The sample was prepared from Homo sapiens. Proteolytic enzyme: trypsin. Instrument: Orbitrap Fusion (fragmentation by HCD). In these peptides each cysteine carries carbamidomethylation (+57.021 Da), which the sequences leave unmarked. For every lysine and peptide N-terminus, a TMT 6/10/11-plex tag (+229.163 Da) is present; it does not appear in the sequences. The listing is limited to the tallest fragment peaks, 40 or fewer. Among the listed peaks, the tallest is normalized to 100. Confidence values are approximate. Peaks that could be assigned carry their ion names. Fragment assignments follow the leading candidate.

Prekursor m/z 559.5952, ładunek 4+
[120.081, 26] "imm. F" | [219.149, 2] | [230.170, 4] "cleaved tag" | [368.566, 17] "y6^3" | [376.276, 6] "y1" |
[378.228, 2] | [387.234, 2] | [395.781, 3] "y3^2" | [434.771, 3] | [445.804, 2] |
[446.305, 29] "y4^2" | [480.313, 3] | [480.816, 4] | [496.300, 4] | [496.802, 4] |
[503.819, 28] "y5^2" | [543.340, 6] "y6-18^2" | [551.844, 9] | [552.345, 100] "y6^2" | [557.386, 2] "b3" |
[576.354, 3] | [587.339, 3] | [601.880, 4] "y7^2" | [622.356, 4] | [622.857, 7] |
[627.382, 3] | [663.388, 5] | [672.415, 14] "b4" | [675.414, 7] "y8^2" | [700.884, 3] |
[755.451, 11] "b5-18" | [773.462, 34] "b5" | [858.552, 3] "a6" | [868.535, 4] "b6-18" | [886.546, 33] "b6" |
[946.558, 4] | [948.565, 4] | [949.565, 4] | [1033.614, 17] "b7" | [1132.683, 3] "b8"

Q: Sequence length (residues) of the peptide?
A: It contains 14 residues.

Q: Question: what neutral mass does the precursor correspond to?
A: 2234.352 Da, calculated as (m/z − 1.00728) × 4.

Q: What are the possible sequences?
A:
1) LTLDTIFVPN[Deamidated]TGKK	very strong

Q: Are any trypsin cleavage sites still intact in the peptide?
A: Missed cleavages: 1; C-terminal to K13.